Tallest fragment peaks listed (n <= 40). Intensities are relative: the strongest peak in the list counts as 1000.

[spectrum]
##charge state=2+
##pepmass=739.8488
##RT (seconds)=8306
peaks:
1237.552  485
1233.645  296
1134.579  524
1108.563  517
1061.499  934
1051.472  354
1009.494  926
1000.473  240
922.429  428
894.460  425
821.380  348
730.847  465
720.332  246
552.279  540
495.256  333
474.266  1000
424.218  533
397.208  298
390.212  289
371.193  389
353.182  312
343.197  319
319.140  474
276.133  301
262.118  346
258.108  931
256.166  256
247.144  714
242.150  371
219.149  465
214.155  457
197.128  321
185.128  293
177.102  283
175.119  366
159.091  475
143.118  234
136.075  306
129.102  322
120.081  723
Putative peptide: QLWETTMDPTTR
Probability correct: 99%
Runners-up: -
Calculated mass: 1477.6871 Da | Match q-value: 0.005
Labelled peaks:
imm W: 159.09
y1: 175.12
a2: 214.16
b2: 242.15
y4: 474.27
y6: 720.33
parent-H2O++: 730.85
y7: 821.38
y8: 922.43
y9: 1051.47
y10: 1237.55

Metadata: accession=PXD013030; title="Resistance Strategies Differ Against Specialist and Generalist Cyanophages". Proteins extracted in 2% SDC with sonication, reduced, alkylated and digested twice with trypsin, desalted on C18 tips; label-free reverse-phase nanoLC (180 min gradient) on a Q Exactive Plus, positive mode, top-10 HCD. Sample conditions: organism: Synechococcus; treatment: cyanophage infection. Enzyme used for proteolysis: trypsin. Fragmented using HCD.